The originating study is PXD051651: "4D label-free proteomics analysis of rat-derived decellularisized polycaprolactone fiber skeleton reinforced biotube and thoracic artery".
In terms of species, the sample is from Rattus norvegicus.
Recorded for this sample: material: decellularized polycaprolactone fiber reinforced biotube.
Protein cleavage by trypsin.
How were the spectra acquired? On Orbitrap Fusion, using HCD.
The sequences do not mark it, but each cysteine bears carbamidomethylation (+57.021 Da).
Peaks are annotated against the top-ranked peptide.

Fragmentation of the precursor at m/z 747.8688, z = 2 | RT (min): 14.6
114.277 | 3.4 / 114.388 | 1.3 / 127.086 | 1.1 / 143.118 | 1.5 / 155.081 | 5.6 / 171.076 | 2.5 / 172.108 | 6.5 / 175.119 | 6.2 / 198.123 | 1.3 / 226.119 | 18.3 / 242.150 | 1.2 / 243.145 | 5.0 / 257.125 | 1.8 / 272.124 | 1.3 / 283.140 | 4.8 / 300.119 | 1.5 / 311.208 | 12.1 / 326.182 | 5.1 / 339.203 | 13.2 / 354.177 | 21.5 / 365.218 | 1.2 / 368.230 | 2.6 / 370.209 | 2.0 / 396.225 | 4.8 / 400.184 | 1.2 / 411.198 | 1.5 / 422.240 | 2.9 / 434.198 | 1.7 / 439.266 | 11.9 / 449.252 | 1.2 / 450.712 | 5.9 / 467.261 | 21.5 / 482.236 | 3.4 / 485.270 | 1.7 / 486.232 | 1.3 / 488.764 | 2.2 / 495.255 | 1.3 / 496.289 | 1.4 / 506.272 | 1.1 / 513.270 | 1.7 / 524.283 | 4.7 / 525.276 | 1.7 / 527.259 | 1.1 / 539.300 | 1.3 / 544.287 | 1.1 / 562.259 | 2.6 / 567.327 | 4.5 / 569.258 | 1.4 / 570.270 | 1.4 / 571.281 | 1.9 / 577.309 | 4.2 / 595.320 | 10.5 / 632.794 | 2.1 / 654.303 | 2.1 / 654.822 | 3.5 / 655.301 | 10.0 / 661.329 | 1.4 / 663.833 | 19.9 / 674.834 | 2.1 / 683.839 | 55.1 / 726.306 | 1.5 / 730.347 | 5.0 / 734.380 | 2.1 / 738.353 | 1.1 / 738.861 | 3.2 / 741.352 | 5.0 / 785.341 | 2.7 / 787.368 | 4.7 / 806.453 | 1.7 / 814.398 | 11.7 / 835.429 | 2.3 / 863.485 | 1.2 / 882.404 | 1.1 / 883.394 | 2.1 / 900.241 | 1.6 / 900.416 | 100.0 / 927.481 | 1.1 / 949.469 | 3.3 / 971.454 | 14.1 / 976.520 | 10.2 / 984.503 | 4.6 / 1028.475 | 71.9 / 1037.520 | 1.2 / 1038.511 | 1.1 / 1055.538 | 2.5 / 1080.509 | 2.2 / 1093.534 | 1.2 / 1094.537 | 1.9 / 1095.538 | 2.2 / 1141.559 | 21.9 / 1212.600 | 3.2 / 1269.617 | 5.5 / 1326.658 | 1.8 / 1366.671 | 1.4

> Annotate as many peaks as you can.
175.119 is y(1) +R | 434.198 is y(4) +SGD | 562.259 is y(6) +GA | 730.347 is y(8) +PA | 787.368 is y(9) +G | 900.416 is y(10) +P(+15.99) | 450.712 is y(10) 2+ | 971.454 is y(11) +A | 486.232 is y(11) 2+ | 1028.475 is y(12) +G | 1141.559 is y(13) +I | 571.281 is y(13) 2+ | 1212.600 is y(14) +A | 1269.617 is y(15) +G | 1366.671 is y(16) +P | 683.839 is y(16) 2+ | 226.119 is b(3) +GAP | 283.140 is b(4) +G | 354.177 is b(5) +A | 467.261 is b(6) +I | 524.283 is b(7) +G | 595.320 is b(8) +A | 882.404 is y(10)-H2O | 883.394 is y(10)-NH3 | 674.834 is y(16)-H2O 2+ | 449.252 is b(6)-H2O | 506.272 is b(7)-H2O | 577.309 is b(8)-H2O | 198.123 is a(3) | 326.182 is a(5) | 439.266 is a(6) | 496.289 is a(7) | 567.327 is a(8) | 738.861 is precursor-H2O 2+ | 127.086 is int PG-CO | 155.081 is int PG | 171.076 is int P(+15.99)G | 242.150 is int GAI | 339.203 is int PGAI | 396.225 is int PGAIG

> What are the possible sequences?
GAPGAIGAP(+15.99)GPAGASGDR (strong)

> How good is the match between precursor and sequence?
We calculate m/z 747.8684, so the error is +0.5 ppm.